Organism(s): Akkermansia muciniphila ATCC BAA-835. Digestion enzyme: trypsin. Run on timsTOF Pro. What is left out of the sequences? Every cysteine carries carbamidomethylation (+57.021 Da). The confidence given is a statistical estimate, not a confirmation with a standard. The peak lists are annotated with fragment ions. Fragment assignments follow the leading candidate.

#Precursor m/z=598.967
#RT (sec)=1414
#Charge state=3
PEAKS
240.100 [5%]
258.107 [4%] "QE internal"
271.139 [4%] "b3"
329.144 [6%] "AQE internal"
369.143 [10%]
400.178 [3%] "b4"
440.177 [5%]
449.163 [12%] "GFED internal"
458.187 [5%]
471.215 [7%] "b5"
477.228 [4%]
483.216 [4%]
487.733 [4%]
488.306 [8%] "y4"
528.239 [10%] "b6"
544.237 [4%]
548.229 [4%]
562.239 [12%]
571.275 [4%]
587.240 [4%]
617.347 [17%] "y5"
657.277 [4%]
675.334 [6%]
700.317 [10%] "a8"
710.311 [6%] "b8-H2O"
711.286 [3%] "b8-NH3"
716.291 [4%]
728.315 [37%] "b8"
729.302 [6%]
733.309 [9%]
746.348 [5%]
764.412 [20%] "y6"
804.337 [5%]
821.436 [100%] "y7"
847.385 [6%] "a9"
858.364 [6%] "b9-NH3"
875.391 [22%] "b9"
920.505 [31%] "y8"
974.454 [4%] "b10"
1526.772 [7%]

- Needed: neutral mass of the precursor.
  The expression (m/z − 1.00728) × 3 evaluates to 1793.879 Da.

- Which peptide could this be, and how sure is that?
  AAQEAGAEFVGFEDLIK (confident)

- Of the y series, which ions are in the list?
  y4, y5, y6, y7 and y8.

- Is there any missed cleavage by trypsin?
  No, none.